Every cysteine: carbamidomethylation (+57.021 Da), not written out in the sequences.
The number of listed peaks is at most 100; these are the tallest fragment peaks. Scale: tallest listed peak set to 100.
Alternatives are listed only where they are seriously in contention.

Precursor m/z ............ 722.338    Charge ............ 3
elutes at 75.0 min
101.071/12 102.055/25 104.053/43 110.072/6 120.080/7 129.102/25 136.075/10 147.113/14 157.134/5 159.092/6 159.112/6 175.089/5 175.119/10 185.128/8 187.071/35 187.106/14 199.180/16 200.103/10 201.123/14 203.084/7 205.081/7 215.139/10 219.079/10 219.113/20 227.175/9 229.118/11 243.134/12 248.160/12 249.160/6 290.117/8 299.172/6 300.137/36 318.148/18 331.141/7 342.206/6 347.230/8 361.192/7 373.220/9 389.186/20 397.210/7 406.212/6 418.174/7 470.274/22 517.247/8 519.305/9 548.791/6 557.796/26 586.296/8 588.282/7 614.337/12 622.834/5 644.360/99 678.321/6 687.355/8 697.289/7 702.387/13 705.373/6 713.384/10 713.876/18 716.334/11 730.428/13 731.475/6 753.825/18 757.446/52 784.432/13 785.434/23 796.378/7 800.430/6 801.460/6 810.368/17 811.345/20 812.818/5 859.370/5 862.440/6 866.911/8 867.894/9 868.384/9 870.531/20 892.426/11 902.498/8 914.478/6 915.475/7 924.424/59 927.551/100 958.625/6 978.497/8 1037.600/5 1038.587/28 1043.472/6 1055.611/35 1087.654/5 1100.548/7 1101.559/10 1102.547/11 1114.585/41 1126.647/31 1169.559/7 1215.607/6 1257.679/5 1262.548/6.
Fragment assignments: y2 = 205.08, b2 = 227.18, b11 = 1262.55, b13²⁺ = 753.83, b14²⁺ = 810.37, b15²⁺ = 866.91, b16²⁺ = 924.42, y2-H2O = 187.07, a2 = 199.18, precursor-H2O³⁺ = 716.33, imm E = 102.06, imm M = 104.05, imm H = 110.07
Call: ILNDAVHSDHCPM[Oxidation]LLDIEG, strong
Modifications: oxidation on M13; Formula: C91H145N25O32S2; Calculated mass: 2163.9929 Da; Share of listed intensity explained: 18%; Backbone bonds with an ion: 7 of 18; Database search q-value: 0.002
Apparently also in the isolation window: VSMAQGLLPAEVTK, 2+, precursor 722.40. Ions: y1 = 147.11, b2 = 187.11, y2 = 248.16, b3 = 318.15, y3 = 347.23, b4 = 389.19, b5 = 517.25, y6 = 644.36, y7 = 757.45, b8 = 800.43, y8 = 870.53, y9 = 927.55, y10 = 1055.61, y11 = 1126.65, y12 = 1257.68

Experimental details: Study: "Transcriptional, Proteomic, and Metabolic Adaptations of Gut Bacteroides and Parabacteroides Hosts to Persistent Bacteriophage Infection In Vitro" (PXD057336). Protease used: trypsin. The fragmentation method was HCD, and the measurements were made on Orbitrap Exploris 480.